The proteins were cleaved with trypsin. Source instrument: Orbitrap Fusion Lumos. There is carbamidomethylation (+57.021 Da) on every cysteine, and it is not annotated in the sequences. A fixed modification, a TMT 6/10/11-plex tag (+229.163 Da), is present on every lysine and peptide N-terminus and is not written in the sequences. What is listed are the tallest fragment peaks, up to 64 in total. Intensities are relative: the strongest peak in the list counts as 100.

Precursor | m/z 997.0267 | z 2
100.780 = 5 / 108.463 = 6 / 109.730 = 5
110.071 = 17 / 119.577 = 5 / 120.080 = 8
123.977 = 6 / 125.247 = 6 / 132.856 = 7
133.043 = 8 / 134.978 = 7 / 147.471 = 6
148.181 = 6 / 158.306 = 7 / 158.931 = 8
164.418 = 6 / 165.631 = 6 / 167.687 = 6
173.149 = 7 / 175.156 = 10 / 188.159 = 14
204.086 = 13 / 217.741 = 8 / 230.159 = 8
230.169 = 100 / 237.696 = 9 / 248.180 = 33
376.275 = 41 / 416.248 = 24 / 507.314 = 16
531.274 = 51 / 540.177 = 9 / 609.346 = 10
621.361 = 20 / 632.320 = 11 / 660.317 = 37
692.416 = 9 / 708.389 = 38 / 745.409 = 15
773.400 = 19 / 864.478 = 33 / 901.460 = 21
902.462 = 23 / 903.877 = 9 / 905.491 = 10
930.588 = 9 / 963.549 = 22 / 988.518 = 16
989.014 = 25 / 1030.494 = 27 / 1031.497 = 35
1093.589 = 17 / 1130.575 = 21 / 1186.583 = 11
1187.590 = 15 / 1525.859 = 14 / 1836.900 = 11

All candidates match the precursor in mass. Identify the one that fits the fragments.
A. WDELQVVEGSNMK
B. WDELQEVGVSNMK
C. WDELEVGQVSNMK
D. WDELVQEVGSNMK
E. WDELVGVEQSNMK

Which one? B, WDELQEVGVSNMK. Count of matched b and y ions: 9 for A, 13 for B, 10 for C, 9 for D and 8 for E.

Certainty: high, 99%
Assignments: 230.169 tag ion | 376.275 y1 | 416.248 b1 | 507.314 y2 | 531.274 b2 | 621.361 y3 | 632.320 a3 | 660.317 b3 | 708.389 y4 | 745.409 a4 | 773.400 b4 | 864.478 y6 | 901.460 b5 | 902.462 b5 iso1 | 963.549 y7 | 988.518 precursor-NH3++ | 989.014 precursor-NH3++ iso1 | 1030.494 b6 | 1031.497 b6 iso1 | 1186.583 b8 | 1187.590 b8 iso1